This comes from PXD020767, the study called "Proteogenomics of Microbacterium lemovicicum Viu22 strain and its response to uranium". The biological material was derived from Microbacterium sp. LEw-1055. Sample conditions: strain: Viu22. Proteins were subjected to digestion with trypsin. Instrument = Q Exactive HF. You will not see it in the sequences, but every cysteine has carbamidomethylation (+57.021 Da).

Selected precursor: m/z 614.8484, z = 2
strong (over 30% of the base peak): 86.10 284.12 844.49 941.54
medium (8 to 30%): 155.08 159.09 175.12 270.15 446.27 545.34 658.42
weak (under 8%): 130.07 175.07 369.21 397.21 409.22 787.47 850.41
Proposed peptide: SSLPGEIVLTGR (almost certain, 99%)
Modified residues: none; Theoretical neutral mass: 1227.6823 Da; Precursor mass error: -0.0 ppm; Share of listed intensity explained: 88%; Measured neutral mass: 1227.682 Da
Ion assignments:
imm. L/I 86.10
y9+ 941.54
internal-PGE 284.12
y8+ 844.49
y5+ 545.34
internal-PG 155.08
y6+ 658.42
b3-H2O+ 270.15
y4+ 446.27
y1+ 175.12
internal-LPGE 397.21
y7+ 787.47
b2+ 175.07